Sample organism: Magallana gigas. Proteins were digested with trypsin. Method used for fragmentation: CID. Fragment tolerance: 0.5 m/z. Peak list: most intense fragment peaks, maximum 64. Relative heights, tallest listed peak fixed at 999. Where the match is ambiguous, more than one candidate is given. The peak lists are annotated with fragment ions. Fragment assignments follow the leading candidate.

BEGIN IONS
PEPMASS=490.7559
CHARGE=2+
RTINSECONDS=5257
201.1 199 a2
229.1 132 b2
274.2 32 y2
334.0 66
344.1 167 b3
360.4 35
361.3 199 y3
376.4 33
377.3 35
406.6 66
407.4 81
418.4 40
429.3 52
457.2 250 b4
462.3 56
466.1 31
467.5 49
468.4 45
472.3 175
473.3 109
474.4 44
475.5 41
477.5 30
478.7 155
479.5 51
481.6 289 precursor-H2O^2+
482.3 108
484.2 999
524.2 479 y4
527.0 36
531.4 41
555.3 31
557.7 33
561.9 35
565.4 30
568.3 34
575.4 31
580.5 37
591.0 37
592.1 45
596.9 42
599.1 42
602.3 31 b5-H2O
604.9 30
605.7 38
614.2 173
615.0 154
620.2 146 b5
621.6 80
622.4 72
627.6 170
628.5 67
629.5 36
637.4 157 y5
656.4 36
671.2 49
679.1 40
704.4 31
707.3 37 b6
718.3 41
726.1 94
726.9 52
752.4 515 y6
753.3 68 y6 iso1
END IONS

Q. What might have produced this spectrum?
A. DLDLYSVR - confident

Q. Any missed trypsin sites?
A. The peptide contains none.